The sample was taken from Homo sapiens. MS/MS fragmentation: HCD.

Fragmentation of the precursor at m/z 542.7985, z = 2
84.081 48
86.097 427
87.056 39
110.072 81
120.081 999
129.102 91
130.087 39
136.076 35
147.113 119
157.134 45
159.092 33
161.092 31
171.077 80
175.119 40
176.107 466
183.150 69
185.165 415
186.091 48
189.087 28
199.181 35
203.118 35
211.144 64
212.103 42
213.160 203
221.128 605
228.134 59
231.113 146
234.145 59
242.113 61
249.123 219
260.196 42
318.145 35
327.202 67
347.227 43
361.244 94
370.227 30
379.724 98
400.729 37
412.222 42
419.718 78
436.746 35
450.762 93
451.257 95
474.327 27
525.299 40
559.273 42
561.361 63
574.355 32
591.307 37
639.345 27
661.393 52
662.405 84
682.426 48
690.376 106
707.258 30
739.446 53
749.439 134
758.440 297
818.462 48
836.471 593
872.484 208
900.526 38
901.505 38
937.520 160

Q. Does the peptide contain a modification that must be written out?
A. Nope.

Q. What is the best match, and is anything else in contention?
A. FTSSTSLTLK
Confidence in the match: very high, 99%

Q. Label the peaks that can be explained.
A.
84.081: K-NH3 immonium
86.097: L/I immonium
120.081: F immonium
129.102: y1-H2O
130.087: y1-NH3
147.113: y1
161.092: int(TS-CO)
171.077: int(TS-H2O)
189.087: int(TS)
221.128: a2
231.113: b2-H2O
249.123: b2
260.196: y2
318.145: b3-H2O
361.244: y3
474.327: y4
561.361: y5
662.405: y6
749.439: y7
818.462: y8-H2O
836.471: y8
937.520: y9

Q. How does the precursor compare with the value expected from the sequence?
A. Expected m/z 542.7979; deviation +1.2 ppm.

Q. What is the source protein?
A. Nuclear pore complex protein Nup88 (NUP88, Q99567), residues 165 to 174.

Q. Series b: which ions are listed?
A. b2.